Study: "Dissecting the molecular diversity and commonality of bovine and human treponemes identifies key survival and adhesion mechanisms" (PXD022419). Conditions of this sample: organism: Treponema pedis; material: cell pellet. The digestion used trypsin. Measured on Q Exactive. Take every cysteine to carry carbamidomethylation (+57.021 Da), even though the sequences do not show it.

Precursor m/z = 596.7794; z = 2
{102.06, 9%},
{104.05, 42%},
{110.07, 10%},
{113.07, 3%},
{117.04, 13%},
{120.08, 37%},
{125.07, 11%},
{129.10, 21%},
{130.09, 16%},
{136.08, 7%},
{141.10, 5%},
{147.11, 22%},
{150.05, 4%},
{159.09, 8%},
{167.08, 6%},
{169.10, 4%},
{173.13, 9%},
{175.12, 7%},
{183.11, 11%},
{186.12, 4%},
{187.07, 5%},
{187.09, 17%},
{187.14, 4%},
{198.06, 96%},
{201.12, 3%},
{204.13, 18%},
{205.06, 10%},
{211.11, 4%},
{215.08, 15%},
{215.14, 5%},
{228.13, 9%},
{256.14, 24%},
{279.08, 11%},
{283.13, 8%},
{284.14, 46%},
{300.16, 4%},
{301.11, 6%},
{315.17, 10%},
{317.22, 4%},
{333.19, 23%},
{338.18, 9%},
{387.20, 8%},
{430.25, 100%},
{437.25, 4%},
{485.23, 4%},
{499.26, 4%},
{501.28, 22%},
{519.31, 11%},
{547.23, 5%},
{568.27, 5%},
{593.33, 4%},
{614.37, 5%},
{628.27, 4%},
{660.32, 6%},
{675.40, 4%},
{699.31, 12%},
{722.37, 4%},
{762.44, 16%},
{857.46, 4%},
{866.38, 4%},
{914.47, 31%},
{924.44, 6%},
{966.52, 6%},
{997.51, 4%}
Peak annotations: 430.25 y3, 104.05 imm(M), 914.47 y9, 333.19 y2, 147.11 y1, 501.28 y4, 129.10 y1-H2O, 130.09 y1-NH3, 215.08 b2-CH4SO, 699.31 b8-CH4SO, 279.08 b2, 102.06 imm(E), 159.09 imm(W), 301.11 internal GGGE, 614.37 y5, 857.46 y8, 300.16 internal GEL, 628.27 b7-CH4SO
Peptide: M(ox)MGGGELAPWK (tentative, 60%); alternatively MM(ox)GGGELAPWK (speculative, 35%)
Same sequence; the site is what is uncertain.
Protein: Hemin-binding protein B (hbpB, S5ZS42)
Location: 31-41